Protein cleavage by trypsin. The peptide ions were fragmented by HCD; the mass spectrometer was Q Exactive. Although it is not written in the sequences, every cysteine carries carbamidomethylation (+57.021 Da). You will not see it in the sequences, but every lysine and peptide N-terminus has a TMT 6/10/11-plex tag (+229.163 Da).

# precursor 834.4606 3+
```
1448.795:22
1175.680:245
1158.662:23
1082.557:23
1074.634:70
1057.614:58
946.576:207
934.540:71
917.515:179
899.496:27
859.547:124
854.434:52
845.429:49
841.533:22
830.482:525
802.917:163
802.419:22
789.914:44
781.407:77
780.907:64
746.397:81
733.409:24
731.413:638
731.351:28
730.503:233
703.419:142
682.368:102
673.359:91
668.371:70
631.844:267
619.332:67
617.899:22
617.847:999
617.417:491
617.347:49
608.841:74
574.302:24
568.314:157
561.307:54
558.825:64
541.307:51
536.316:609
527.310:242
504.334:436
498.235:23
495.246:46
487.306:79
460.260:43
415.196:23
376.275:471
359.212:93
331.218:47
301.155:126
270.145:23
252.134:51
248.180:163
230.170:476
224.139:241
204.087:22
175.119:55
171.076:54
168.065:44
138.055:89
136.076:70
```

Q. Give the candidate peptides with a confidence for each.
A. ETTGIVSM[+15.9949]VYTQSEILQK
Chance of being right: 99%

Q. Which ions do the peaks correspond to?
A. 136.076 [imm(Y)], 230.170 [tag ion], 331.218 [a1], 359.212 [b1], 376.275 [y1], 460.260 [b2], 487.306 [y2-NH3], 504.334 [y2], 561.307 [b3], 617.417 [y3], 703.419 [a5], 730.503 [y4], 731.413 [b5], 830.482 [b6], 841.533 [y5-H2O], 859.547 [y5], 899.496 [b7-H2O], 917.515 [b7], 946.576 [y6], 1057.614 [y7-NH3], 1074.634 [y7], 1158.662 [y8-NH3], 1175.680 [y8]

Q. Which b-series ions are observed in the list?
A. b1, b2, b3, b5, b6 and b7.

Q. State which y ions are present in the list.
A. y1, y2, y3, y4, y5, y6, y7 and y8.

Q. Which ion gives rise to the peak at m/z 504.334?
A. That's y2 at m/z 504.334, in other words the last 2 residues (QK), charge 1+.